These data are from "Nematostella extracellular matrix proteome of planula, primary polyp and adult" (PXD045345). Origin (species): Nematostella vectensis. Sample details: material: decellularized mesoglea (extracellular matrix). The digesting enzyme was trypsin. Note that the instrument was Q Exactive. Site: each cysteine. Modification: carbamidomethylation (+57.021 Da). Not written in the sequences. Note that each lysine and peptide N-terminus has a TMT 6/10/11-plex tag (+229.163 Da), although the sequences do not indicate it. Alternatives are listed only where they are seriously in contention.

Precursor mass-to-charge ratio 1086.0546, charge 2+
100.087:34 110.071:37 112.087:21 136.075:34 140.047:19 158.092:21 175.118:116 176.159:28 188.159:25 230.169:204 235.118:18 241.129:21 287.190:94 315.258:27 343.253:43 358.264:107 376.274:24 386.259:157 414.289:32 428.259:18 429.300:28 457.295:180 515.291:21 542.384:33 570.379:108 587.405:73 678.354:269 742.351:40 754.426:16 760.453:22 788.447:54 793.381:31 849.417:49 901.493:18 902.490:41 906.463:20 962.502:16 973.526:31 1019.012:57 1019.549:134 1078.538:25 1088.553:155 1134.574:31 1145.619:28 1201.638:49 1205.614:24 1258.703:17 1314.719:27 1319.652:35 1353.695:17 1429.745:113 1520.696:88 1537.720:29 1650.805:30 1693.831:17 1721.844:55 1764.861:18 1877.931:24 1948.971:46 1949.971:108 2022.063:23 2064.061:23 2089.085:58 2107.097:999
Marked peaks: 112.087 [imm R-NH3], 158.092 [y1-NH3], 175.118 [y1], 230.169 [whole tag], 315.258 [a1], 343.253 [b1], 414.289 [b2], 754.426 [b5-CH4SO], 849.417 [y8], 901.493 [b6-CH4SO], 962.502 [y9], 1145.619 [b8-CH4SO], 1258.703 [b9-CH4SO], 1353.695 [y12], 1693.831 [y15-CH4SO], 1764.861 [y16-CH4SO]
Interpretation: LAM[Oxidation]QEFMLLPTGASNFR
Chance of being right: 0.80
Could also be: LAMQEFM[Oxidation]LLPTGASNFR (0.10)
Species: Nematostella vectensis